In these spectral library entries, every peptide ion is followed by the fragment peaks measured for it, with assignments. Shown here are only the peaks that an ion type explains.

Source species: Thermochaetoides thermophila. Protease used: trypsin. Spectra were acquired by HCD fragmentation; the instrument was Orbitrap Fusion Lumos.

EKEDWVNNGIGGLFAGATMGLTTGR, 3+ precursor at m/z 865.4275
191.118=4(internal FA-CO) 219.113=4(internal FA)
228.134=4(internal GIG) 229.093=4(internal NN)
230.113=2(internal GAT) 232.140=4(y2)
240.134=5(b2-H2O) 276.134=4(internal FAG)
285.156=3(internal NGI) 286.114=6(internal NNG)
302.113=2(internal DW) 333.188=6(y3)
385.186=2(internal VNNG) 399.199=3(internal NNGI)
431.156=3(internal EDW) 434.236=14(y4)
484.205=3(b4-H2O) 502.214=3(b4)
536.739=2(b9^2) 547.320=8(y5)
604.342=47(y6) 641.794=2(b12-NH3^2)
650.302=3(b12^2) 670.284=3(b5-H2O)
688.294=3(b5) 698.335=2(b13-NH3^2)
735.382=31(y7) 769.352=4(b6-H2O)
771.870=2(b14-NH3^2) 787.363=4(b6)
836.429=45(y8) 901.406=3(b7)
907.467=21(y9) 946.477=9(y10-H2O)
964.488=100(y10) 1015.451=3(b8)
1017.514=6(y11-H2O) 1035.525=64(y11)
1055.449=2(b9-NH3) 1072.470=6(b9)
1164.582=4(y12-H2O) 1167.544=2(b10-H2O)
1168.530=3(b10-NH3) 1182.593=39(y12)
1185.557=6(b10) 1281.587=3(b12-H2O)
1282.576=4(b12-NH3) 1295.675=3(y13)
1299.596=11(b12) 1352.698=4(y14)
1384.680=2(a13) 1394.673=3(b13-H2O)
1395.664=4(b13-NH3) 1409.721=16(y15)
1412.682=10(b13)
Conf.: 99%